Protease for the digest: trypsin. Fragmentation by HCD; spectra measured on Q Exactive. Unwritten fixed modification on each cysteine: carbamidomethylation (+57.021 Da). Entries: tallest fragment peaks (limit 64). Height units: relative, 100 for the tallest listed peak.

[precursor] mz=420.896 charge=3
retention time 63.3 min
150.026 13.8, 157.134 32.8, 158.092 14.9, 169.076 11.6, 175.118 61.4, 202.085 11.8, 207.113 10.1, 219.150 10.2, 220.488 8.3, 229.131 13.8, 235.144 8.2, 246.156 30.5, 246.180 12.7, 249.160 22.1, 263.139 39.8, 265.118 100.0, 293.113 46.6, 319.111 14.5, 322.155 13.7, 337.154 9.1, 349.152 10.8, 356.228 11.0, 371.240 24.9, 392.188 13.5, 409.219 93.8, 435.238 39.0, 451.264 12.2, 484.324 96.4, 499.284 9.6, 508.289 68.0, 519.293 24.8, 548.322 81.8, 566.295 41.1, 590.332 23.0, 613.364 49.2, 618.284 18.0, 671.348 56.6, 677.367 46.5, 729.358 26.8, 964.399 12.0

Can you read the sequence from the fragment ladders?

The 3+ precursor at m/z 420.896 corresponds to a neutral mass of 1259.666 Da.

The y series is read from the C-terminus and starts from water plus a proton (19.018):
y1 175.118: +156.100 = R
y2 246.156: +71.038 = A
y3 409.219: +163.063 = Y
y4 508.289: +99.070 = V
y5 671.348: +163.059 = Y
Step from the final y ion to the whole peptide (MH+): 589.33 = an unresolved gap

Stepping through the b ions from the N-terminus, beginning from a proton (1.007):
b? 356.228: +355.221 = an unresolved gap
b? 519.293: +163.065 = Y
b? 590.332: +71.039 = A

What the steps support is [gap 355.221]YAYVYAR; they leave the rest open.

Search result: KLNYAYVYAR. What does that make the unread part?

The gap of 355.221 is KLN, calculated 355.222.
The whole peptide comes to 1259.666 Da, against 1259.666 measured.

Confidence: 99%
Peaks accounted for: 158.092 -> y1-NH3, 175.118 -> y1, 229.131 -> y2-NH3, 246.156 -> y2, 349.152 -> internal NYA, 356.228 -> b3, 392.188 -> y3-NH3, 409.219 -> y3, 508.289 -> y4, 519.293 -> b4, 590.332 -> b5, 671.348 -> y5